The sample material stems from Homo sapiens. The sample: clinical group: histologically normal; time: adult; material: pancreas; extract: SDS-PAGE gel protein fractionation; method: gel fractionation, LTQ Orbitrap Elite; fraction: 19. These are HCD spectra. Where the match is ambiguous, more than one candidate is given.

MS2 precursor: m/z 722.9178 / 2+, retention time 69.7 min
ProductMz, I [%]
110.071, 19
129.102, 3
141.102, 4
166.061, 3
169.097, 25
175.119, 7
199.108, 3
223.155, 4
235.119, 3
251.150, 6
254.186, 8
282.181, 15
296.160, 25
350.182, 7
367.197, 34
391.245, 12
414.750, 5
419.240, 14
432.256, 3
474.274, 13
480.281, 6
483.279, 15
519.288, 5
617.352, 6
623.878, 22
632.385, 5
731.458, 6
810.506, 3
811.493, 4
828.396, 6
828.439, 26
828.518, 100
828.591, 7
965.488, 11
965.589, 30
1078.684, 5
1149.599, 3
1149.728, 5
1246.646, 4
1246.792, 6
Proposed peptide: [+42.0106]-GVPAIHPVLSGLSR
P(correct): 0.99
Also possible: none in contention
Modifications: acetylation on the N-terminus
Monoisotopic mass: 1443.8198 Da
Mass error: +0.9 ppm
Matched intensity: 33%
Order not fixed by the main ion series: G1-V2, P7-L9, G11-S13
Marked peaks:
- 175.119: y1
- 432.256: y4
- 519.288: y5
- 414.750: y8++
- 483.279: y9++
- 199.108: b2
- 296.160: b3
- 367.197: b4
- 480.281: b5
- 474.274: y9-H2O++
- 282.181: internal-PAI
- 419.240: internal-PAIH
- 110.071: immonium H